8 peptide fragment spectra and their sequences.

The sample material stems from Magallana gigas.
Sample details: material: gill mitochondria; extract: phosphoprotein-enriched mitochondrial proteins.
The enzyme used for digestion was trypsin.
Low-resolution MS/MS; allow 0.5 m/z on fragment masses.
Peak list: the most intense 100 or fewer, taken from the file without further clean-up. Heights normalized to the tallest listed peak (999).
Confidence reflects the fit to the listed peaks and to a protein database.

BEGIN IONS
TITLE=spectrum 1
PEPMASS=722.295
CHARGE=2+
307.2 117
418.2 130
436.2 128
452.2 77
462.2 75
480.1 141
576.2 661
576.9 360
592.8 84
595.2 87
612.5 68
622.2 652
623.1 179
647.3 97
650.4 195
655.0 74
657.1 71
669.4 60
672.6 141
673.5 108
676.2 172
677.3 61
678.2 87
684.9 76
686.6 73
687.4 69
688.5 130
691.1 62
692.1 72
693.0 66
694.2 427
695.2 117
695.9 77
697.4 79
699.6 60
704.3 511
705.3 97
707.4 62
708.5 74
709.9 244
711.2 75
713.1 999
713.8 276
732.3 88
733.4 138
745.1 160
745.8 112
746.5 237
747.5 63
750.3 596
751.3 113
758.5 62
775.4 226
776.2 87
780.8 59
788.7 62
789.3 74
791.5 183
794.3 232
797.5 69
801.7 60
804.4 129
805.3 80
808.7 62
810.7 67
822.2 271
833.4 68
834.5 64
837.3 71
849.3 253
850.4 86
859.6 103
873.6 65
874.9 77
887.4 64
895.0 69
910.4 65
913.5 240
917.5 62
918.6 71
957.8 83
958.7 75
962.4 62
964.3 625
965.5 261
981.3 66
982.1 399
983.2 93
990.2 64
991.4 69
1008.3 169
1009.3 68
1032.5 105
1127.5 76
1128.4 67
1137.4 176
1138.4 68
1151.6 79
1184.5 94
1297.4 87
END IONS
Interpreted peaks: 307.2 is y2 | 436.2 is y3 | 622.2 is y4 | 750.3 is y5 | 849.3 is y6 | 964.3 is y7 | 1127.5 is y8 | 1184.5 is y9 | 592.8 is y9++ | 650.4 is y10++ | 480.1 is b5 | 595.2 is b6 | 694.2 is b7 | 822.2 is b8 | 1008.3 is b9 | 1137.4 is b10 | 1297.4 is b11 | 732.3 is y5-H2O | 462.2 is b5-H2O | 676.2 is b7-H2O | 794.3 is a8 | 713.1 is precursor-H2O++ | 623.1 is y4 isotope | 677.3 is b7-H2O isotope | 695.2 is b7 isotope | 751.3 is y5 isotope | 850.4 is y6 isotope | 965.5 is y7 isotope | 1009.3 is b9 isotope | 1128.4 is y8 isotope | 1138.4 is b10 isotope
Best candidate: GSDGYDVQWEC[Carbamidomethyl]K, very strong
Formula: C61H86N16O23S
Neutral mass: 1442.575 Da

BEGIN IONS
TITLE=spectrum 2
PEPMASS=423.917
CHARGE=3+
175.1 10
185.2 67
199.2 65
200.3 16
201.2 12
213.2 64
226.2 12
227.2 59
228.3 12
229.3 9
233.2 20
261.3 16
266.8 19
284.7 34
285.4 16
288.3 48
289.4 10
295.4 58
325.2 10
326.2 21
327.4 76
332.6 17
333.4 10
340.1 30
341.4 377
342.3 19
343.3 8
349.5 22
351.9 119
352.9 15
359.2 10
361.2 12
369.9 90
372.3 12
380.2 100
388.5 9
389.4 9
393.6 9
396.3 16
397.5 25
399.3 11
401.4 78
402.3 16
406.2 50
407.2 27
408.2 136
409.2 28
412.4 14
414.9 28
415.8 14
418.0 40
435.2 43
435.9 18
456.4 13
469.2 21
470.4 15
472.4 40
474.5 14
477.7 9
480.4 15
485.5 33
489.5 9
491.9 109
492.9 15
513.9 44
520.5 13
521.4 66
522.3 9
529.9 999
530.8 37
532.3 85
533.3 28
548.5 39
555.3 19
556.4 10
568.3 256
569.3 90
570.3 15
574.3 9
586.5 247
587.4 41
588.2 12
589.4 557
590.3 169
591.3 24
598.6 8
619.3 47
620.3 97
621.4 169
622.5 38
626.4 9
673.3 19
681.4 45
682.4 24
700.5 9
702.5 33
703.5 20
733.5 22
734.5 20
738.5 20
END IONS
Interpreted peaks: 288.3 is y2 | 532.3 is y4 | 589.4 is y5 | 295.4 is y5++ | 702.5 is y6 | 351.9 is y6++ | 513.9 is y9++ | 469.2 is b4 | 568.3 is b5 | 284.7 is b5++ | 681.4 is b6 | 341.4 is b6++ | 738.5 is b7 | 369.9 is b7++ | 491.9 is b9++ | 548.5 is b10++ | 533.3 is y4 isotope | 569.3 is b5 isotope | 590.3 is y5 isotope | 682.4 is b6 isotope
Best candidate: DKPQVIGMLLR, very strong
Formula: C56H100N16O15S
Neutral mass: 1268.729 Da

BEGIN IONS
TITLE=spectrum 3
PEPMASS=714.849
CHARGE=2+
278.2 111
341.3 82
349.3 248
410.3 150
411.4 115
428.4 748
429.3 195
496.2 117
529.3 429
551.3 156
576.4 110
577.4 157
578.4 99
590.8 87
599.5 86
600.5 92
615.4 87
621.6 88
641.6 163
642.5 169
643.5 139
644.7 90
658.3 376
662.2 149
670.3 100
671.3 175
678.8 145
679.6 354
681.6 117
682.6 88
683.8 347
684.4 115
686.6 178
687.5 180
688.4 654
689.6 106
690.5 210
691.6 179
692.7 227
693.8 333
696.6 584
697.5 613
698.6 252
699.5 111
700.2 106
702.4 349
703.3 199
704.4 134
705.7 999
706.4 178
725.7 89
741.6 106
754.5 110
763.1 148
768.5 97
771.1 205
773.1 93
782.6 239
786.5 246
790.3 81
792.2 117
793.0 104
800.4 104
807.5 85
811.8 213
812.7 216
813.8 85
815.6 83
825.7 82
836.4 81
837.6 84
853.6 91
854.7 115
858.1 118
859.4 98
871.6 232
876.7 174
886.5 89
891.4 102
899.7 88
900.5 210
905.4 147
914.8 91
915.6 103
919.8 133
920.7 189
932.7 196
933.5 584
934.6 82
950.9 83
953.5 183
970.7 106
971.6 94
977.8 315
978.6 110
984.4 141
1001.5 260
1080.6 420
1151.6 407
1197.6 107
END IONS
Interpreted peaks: 428.4 is y4 | 529.3 is y5 | 658.3 is y6 | 786.5 is y7 | 933.5 is y8 | 1080.6 is y9 | 1151.6 is y10 | 278.2 is b2 | 349.3 is b3 | 496.2 is b4 | 900.5 is b7 | 1001.5 is b8 | 1197.6 is b10 | 410.3 is y4-H2O | 705.7 is precursor-H2O++ | 429.3 is y4 isotope | 934.6 is y8 isotope
Best candidate: NYAFFQETPVGR, very strong
Formula: C66H93N17O19
Neutral mass: 1427.683 Da

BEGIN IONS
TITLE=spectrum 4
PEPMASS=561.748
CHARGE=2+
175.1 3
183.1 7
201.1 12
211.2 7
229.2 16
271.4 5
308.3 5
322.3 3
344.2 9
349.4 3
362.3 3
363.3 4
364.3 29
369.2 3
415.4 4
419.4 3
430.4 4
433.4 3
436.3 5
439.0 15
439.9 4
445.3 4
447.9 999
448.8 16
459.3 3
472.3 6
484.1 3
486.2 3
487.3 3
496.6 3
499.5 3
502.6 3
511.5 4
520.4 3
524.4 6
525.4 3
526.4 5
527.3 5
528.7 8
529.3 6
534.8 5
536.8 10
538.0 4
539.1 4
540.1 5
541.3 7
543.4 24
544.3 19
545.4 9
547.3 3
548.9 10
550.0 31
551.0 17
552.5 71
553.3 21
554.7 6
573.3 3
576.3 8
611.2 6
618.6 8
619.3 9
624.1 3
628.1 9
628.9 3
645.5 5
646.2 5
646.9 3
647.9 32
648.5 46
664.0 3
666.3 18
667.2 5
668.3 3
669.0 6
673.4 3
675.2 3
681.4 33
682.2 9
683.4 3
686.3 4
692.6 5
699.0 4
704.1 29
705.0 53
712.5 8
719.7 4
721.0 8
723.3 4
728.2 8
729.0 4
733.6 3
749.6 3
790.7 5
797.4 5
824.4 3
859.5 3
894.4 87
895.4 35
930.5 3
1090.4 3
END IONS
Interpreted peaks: 894.4 is y7 | 447.9 is y7++ | 648.5 is y5-H2O | 552.5 is precursor-H2O++ | 895.4 is y7 isotope
Best candidate: EVPMDDNFR, strong
Formula: C47H71N13O17S
Neutral mass: 1121.481 Da

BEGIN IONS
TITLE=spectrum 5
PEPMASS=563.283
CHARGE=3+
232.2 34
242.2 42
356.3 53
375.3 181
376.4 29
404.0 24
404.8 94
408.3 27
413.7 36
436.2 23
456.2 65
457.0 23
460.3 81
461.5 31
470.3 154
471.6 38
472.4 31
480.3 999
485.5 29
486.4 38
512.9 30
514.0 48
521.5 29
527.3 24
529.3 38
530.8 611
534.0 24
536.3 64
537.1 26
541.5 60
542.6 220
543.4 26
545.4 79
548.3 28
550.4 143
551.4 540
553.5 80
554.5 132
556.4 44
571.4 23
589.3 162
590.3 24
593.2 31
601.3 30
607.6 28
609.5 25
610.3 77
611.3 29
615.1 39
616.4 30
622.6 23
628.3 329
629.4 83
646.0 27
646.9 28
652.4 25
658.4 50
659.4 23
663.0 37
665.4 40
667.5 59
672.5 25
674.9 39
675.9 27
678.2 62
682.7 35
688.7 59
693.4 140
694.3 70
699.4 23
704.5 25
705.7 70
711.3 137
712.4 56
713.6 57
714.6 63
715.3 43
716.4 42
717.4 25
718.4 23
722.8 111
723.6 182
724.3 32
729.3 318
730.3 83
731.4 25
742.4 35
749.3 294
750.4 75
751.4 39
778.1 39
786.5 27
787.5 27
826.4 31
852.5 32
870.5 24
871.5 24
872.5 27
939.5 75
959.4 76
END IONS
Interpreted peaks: 232.2 is y2 | 460.3 is y4 | 589.3 is y5 | 749.3 is y6 | 375.3 is y6++ | 959.4 is y8 | 480.3 is y8++ | 530.8 is y9++ | 723.6 is y13++ | 470.3 is b4 | 527.3 is b5 | 628.3 is b6 | 729.3 is b7 | 826.4 is b8 | 939.5 is b9 | 550.4 is b10++ | 711.3 is b7-H2O | 404.8 is b8-H2O++ | 461.5 is y4 isotope | 590.3 is y5 isotope | 629.4 is b6 isotope | 712.4 is b7-H2O isotope | 730.3 is b7 isotope | 750.4 is y6 isotope
Best candidate: LQLDGTTPIC[Carbamidomethyl]EDIGR, very strong
Formula: C70H118N20O26S
Neutral mass: 1686.827 Da

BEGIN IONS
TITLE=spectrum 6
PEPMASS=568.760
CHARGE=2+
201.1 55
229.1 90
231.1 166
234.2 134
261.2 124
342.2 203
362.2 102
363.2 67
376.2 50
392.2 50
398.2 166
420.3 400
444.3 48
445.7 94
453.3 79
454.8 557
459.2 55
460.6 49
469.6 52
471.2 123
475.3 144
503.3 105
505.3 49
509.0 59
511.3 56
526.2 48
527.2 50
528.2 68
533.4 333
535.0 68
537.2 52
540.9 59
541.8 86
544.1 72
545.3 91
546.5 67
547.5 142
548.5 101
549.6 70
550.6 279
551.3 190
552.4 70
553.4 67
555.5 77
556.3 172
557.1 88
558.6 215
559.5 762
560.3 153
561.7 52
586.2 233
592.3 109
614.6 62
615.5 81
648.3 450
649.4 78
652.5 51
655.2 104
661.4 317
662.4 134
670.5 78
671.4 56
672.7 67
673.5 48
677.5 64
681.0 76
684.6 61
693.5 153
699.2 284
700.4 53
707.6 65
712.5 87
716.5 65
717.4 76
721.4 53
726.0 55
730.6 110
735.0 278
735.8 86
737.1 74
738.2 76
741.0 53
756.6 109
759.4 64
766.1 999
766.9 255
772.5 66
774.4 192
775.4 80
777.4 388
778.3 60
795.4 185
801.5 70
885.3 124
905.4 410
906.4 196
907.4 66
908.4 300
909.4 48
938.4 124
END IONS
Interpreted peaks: 234.2 is y2 | 420.3 is y4 | 533.4 is y5 | 648.3 is y6 | 777.4 is y7 | 908.4 is y8 | 454.8 is y8++ | 229.1 is b2 | 717.4 is b6 | 774.4 is b7 | 759.4 is y7-H2O | 342.2 is b3-H2O | 471.2 is b4-H2O | 586.2 is b5-H2O | 699.2 is b6-H2O | 201.1 is a2 | 559.5 is precursor-H2O++ | 649.4 is y6 isotope | 700.4 is b6-H2O isotope | 775.4 is b7 isotope | 778.3 is y7 isotope | 909.4 is y8 isotope
Best candidate: EVMEDLGESK, very strong
Formula: C46H77N11O20S
Neutral mass: 1135.505 Da

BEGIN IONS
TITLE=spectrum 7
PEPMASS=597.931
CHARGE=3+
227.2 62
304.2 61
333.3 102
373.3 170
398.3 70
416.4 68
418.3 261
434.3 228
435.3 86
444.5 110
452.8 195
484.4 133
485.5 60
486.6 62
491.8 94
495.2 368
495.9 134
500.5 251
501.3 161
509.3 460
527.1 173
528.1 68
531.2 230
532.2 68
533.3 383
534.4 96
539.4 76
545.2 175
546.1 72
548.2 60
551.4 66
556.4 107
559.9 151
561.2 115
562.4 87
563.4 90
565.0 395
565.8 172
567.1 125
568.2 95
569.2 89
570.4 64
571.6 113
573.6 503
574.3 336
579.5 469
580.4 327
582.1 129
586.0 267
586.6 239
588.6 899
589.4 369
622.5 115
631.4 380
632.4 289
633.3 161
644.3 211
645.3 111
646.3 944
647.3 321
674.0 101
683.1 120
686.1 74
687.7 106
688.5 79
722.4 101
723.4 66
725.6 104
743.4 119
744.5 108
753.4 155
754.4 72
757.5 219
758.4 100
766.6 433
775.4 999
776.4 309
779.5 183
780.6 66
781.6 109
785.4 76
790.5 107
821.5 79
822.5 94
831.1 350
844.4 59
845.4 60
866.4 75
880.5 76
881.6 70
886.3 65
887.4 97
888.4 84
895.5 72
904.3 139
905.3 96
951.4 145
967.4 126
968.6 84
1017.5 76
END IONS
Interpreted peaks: 304.2 is y2 | 418.3 is y3 | 531.2 is y4 | 646.3 is y5 | 775.4 is y6 | 766.6 is y12++ | 831.1 is y13++ | 790.5 is b6 | 904.3 is b7 | 452.8 is b7++ | 1017.5 is b8 | 509.3 is b8++ | 573.6 is b9++ | 631.4 is b10++ | 886.3 is b7-H2O | 565.0 is b9-H2O++ | 532.2 is y4 isotope | 647.3 is y5 isotope | 776.4 is y6 isotope | 905.3 is b7 isotope
Best candidate: MEEREDNLEDLNER, very strong
Formula: C70H114N22O31S
Neutral mass: 1790.771 Da

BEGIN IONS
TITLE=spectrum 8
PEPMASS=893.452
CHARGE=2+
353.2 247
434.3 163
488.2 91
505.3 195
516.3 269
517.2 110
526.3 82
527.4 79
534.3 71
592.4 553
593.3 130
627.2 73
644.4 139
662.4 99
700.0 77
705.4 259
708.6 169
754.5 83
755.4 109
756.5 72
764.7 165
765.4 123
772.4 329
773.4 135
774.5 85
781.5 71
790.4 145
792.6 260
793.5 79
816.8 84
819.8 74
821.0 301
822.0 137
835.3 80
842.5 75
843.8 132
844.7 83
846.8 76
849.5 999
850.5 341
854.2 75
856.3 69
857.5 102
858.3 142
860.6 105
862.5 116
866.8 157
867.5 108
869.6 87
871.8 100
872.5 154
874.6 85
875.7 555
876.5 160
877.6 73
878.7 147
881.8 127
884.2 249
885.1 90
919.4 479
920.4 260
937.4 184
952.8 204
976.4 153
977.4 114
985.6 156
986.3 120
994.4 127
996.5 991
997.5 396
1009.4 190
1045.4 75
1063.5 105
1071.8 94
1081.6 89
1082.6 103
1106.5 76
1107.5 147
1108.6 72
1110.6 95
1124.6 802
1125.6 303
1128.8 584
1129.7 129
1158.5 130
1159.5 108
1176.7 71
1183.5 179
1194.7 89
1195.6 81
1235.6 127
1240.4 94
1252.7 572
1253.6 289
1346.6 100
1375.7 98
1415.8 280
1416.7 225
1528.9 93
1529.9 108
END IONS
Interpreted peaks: 434.3 is y4 | 505.3 is y5 | 592.4 is y6 | 705.4 is y7 | 792.6 is y8 | 849.5 is y9 | 996.5 is y10 | 1124.6 is y11 | 1252.7 is y12 | 1415.8 is y13 | 1528.9 is y14 | 534.3 is b4 | 662.4 is b5 | 790.4 is b6 | 937.4 is b7 | 994.4 is b8 | 1081.6 is b9 | 1194.7 is b10 | 1235.6 is y12-NH3 | 353.2 is b3-H2O | 516.3 is b4-H2O | 644.4 is b5-H2O | 772.4 is b6-H2O | 919.4 is b7-H2O | 1063.5 is b9-H2O | 1176.7 is b10-H2O | 593.3 is y6 isotope | 793.5 is y8 isotope | 850.5 is y9 isotope | 997.5 is y10 isotope | 1125.6 is y11 isotope | 1195.6 is b10 isotope | 1253.6 is y12 isotope | 1416.7 is y13 isotope | 1529.9 is y14 isotope
Best candidate: EQLYQQFGSLSASSIK, very strong
Formula: C79H124N20O27
Neutral mass: 1784.889 Da